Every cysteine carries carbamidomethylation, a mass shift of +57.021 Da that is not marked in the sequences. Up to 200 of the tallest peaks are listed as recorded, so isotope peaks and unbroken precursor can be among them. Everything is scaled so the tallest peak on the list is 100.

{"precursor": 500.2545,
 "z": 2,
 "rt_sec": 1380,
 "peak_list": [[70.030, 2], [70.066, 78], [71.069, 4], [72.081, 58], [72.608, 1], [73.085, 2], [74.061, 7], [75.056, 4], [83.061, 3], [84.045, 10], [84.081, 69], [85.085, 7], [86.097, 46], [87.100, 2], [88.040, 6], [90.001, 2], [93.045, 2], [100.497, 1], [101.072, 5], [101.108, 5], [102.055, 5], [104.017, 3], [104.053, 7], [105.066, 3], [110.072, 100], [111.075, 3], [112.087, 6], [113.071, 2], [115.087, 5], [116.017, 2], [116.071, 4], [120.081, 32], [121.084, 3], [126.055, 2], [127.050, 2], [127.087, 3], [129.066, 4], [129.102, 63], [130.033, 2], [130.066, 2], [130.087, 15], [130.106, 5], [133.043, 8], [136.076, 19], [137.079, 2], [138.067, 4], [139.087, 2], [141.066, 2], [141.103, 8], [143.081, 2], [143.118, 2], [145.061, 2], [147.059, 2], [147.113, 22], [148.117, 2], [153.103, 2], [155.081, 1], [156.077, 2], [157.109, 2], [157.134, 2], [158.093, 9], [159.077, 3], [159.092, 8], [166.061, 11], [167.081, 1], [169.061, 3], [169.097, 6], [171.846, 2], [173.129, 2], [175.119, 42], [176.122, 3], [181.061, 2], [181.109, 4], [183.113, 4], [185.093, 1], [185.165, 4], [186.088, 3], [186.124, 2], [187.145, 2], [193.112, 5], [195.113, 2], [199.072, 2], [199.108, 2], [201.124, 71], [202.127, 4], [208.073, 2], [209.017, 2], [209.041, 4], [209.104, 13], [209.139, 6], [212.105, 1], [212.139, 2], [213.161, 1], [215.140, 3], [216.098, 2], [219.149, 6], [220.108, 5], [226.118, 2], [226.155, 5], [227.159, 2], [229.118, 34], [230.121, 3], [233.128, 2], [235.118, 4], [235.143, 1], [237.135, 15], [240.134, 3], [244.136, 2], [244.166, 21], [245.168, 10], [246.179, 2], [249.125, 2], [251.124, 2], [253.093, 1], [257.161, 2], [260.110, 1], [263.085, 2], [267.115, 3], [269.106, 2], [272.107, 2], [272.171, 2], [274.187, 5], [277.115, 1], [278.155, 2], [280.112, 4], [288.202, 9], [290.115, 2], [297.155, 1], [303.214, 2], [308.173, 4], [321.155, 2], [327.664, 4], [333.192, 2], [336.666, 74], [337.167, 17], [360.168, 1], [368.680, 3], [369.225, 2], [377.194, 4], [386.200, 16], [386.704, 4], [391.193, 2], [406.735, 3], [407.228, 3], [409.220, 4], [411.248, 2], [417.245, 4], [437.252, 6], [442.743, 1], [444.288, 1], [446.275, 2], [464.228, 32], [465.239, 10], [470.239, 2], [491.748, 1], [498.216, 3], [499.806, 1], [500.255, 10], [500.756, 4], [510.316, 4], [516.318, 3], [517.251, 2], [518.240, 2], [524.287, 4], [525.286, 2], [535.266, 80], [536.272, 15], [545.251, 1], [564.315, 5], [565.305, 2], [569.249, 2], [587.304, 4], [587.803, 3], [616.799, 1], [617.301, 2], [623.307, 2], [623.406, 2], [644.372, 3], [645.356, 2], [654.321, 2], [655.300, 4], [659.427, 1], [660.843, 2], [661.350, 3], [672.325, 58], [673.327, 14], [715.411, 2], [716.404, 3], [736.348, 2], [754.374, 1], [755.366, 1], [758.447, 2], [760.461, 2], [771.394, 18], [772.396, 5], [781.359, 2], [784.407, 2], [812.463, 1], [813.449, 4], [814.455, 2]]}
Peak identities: y1 +R (175.119) | y3 +MA (377.194) | y4 +S (464.228) | y5 +A (535.266) | y6 +H (672.325) | y6^2 (336.666) | y7 +V (771.394) | y7^2 (386.200) | y8^2 +I (442.743) | b2 +DI (229.118) | b4^2 +VH (233.128) | y1-18 (157.109) | y1-17 (158.093) | y3-17 (360.168) | y5-18 (517.251) | y5-17 (518.240) | y6-17 (655.300) | y6-18^2 (327.664) | b7-18 (736.348) | b7-18^2 (368.680) | a1 (88.040) | a2 (201.124) | precursor-17^2 (491.748) | precursor^2 (500.255) | internal AS-18 (141.066) | internal AS (159.077) | internal HA-28 (181.109) | internal IV-28 (185.165) | internal HA (209.104) | internal VH-28 (209.139) | internal IV (213.161) | internal VH (237.135) | internal ASM-18 (272.107) | internal ASM (290.115) | internal VHA (308.173) | immonium V (72.081) | immonium L/I (86.097) | immonium M (104.053) | immonium H (110.072) | immonium R-17 (112.087) | immonium V isotope (73.085) | immonium L/I isotope (87.100) | immonium H isotope (111.075) | y1 isotope (176.122) | a2 isotope (202.127) | b2 isotope (230.121) | y6^2 isotope (337.167) | y7^2 isotope (386.704) | precursor^2 isotope (500.756) | y5 isotope (536.272) | y6 isotope (673.327) | y7 isotope (772.396)
Candidates:
#1 DIVHASMAR, very high, 99%
Modifications: none
Molecular formula: C41H70N14O13S
Calculated monoisotopic mass: 998.4967 Da
Intensity explained: 53%
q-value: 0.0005
Precursor neutral mass: 998.494 Da
Order taken from the database: M7-A8

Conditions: Taxonomy: Trichuris suis. Proteolysis was carried out with trypsin. Acquired on Q Exactive.